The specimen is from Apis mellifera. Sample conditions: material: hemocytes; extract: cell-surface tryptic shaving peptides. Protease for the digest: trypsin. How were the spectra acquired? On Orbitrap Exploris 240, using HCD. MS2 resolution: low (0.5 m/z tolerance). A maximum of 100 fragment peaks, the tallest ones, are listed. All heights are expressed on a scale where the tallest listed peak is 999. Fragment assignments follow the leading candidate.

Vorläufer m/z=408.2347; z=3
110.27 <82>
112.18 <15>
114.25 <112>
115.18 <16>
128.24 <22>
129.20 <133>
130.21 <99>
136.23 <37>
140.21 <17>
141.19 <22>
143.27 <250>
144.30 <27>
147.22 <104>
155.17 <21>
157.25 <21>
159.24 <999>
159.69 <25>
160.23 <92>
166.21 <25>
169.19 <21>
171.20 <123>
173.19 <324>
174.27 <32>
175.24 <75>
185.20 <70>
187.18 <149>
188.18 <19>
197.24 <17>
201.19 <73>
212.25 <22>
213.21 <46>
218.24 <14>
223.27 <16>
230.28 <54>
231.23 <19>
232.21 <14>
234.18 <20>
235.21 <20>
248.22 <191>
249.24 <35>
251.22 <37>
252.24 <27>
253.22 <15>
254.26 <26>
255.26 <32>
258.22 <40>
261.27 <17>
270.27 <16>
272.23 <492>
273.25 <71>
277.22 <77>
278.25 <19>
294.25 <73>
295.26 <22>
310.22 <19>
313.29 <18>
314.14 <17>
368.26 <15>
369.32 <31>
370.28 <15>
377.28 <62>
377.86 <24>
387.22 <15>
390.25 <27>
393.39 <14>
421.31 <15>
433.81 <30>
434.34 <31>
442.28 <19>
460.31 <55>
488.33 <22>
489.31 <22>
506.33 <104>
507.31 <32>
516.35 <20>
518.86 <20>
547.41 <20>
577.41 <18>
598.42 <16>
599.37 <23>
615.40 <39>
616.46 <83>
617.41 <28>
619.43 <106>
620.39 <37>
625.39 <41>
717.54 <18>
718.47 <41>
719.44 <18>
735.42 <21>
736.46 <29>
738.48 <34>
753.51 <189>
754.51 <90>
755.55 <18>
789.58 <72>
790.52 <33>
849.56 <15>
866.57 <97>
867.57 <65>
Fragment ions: 110.27 imm(H), 129.20 y1-H2O, 147.22 y1, 159.24 a2, 169.19 b2-H2O, 187.18 b2, 248.22 y2, 258.22 b3, 377.28 y6^2, 433.81 y7^2, 460.31 y4, 488.33 b9^2, 616.46 y5, 617.41 y5+i, 753.51 y6, 754.51 y6+i, 866.57 y7, 867.57 y7+i
Match: SVAVIHRPDTK, probability 0.99
Modified residues: none; Formula: C53H91N17O16; Precursor mass error: -0.6 ppm; Intensity explained: 39%; Backbone bonds with an ion: 8 of 10; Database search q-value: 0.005; Source protein: Hexamerin 70b (Hex70b, Q6J4Q1); Position in protein: 143-153; Organism: Apis mellifera; Peptide ends: one end was not made by the enzyme